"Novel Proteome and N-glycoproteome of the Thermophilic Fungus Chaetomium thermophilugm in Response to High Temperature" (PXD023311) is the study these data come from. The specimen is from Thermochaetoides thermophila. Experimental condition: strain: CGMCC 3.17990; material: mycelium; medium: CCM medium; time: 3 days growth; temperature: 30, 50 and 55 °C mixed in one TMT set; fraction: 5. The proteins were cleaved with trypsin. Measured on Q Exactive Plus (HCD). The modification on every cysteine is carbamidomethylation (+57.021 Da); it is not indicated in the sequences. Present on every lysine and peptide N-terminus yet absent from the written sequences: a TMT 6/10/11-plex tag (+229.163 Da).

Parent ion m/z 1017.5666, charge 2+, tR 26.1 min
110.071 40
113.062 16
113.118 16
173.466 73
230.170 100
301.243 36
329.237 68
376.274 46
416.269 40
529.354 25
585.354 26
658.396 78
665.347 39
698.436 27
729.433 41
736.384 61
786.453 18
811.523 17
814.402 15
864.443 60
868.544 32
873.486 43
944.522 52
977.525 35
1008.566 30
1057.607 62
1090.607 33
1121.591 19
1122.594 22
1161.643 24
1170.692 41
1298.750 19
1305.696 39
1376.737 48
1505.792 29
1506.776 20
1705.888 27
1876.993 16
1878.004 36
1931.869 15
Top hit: VSIEAGSALIQACEK (prob. 99%)
Modified residues: only the fixed ones
Monoisotopic mass: 2033.1233 Da
Bonds covered: 13 of 14
Source protein: NADH-ubiquinone oxidoreductase 78 kDa subunit, mitochondrial (CTHT_0005960, G0RYA1)
Protein positions: 50-64
Taxon: Chaetomium thermophilum
Marked peaks: 376.274 y1, 665.347 y3, 736.384 y4, 864.443 y5, 977.525 y6, 1090.607 y7, 1161.643 y8, 1305.696 y10, 1376.737 y11, 1705.888 y14, 329.237 b1, 416.269 b2, 529.354 b3, 658.396 b4, 729.433 b5, 786.453 b6, 873.486 b7, 944.522 b8, 1057.607 b9, 1170.692 b10, 1298.750 b11, 301.243 a1, 1008.566 prec-H2O++, 230.170 cleaved tag